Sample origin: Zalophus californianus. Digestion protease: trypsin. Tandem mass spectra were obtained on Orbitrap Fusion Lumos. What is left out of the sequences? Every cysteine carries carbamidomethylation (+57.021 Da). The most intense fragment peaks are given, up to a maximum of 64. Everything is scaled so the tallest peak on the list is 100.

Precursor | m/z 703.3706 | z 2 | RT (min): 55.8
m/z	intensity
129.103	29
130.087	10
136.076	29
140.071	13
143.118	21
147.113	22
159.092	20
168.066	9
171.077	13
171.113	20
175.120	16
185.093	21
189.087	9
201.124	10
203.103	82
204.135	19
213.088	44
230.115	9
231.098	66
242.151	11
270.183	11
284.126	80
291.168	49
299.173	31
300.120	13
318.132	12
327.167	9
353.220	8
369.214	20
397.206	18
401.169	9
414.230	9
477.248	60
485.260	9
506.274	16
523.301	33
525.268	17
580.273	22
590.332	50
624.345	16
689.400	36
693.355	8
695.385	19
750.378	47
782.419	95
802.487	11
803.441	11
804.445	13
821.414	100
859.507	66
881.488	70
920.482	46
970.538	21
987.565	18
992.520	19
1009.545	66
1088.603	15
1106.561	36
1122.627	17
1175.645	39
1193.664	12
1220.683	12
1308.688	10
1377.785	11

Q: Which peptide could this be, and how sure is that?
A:
- TESTQGLVLWSGK (confidence 0.99)

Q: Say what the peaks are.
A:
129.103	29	y1-H2O
130.087	10	y1-NH3
136.076	29	unknown
140.071	13	unknown
143.118	21	unknown
147.113	22	y1
159.092	20	W immonium
168.066	9	unknown
171.077	13	unknown
171.113	20	unknown
175.120	16	unknown
185.093	21	unknown
189.087	9	unknown
201.124	10	unknown
203.103	82	a2
204.135	19	y2
213.088	44	b2-H2O
230.115	9	unknown
231.098	66	b2
242.151	11	unknown
270.183	11	internal GLV
284.126	80	unknown
291.168	49	y3
299.173	31	internal QGL
300.120	13	b3-H2O
318.132	12	b3
327.167	9	unknown
353.220	8	unknown
369.214	20	unknown
397.206	18	unknown
401.169	9	b4-H2O
414.230	9	unknown
477.248	60	y4
485.260	9	unknown
506.274	16	unknown
523.301	33	unknown
525.268	17	unknown
580.273	22	unknown
590.332	50	y5
624.345	16	unknown
689.400	36	y6
693.355	8	unknown
695.385	19	unknown
750.378	47	unknown
782.419	95	unknown
802.487	11	y7
803.441	11	unknown
804.445	13	unknown
821.414	100	unknown
859.507	66	y8
881.488	70	unknown
920.482	46	unknown
970.538	21	y9-NH3
987.565	18	y9
992.520	19	unknown
1009.545	66	unknown
1088.603	15	unknown
1106.561	36	unknown
1122.627	17	unknown
1175.645	39	y11
1193.664	12	unknown
1220.683	12	unknown
1308.688	10	unknown
1377.785	11	unknown

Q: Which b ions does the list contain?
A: b2 and b3.

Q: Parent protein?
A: Agrin (AGRN, A0A6J2FEU5), residues 1938 to 1950.